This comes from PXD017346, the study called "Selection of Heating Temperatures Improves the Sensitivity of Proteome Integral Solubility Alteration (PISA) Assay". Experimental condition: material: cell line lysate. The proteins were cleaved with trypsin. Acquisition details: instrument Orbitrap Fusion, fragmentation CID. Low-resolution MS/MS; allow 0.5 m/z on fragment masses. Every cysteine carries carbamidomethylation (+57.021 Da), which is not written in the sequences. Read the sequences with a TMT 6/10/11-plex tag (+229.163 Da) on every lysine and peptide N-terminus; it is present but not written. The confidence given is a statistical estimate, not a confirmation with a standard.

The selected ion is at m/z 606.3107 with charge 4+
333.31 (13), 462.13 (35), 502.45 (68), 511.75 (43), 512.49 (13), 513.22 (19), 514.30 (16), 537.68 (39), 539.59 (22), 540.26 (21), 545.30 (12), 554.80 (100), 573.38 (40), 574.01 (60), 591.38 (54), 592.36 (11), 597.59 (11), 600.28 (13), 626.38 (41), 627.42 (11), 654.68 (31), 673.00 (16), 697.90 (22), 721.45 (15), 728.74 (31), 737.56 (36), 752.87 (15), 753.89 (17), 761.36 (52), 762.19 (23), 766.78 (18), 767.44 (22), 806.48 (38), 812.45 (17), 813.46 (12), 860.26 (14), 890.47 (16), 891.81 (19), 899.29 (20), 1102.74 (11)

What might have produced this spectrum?
VAILWHEMWHEGLEEASR - secure, 99%

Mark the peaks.
ion	m/z
y4	462.13
b10^3	511.75
b3	513.22
y13^3	537.68
b7^2	540.26
b11^3	554.80
y5	591.38
y5+i	592.36
b4	626.38
b4+i	627.42
y11^2	673.00
y12^2	737.56
y7	761.36
y7+i	762.19
b10^2	766.78
b5	812.45
b5+i	813.46
b12^2	860.26
y8 or y14-NH3^2	890.47
y14^2	899.29

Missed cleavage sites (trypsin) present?
Zero missed sites.

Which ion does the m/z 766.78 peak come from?
The ion b10^2 gives the peak at m/z 766.78; it corresponds to the first 10 residues (VAILWHEMWH), charge 2+.

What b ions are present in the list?
b3, b4, b5, b7, b10, b11 and b12.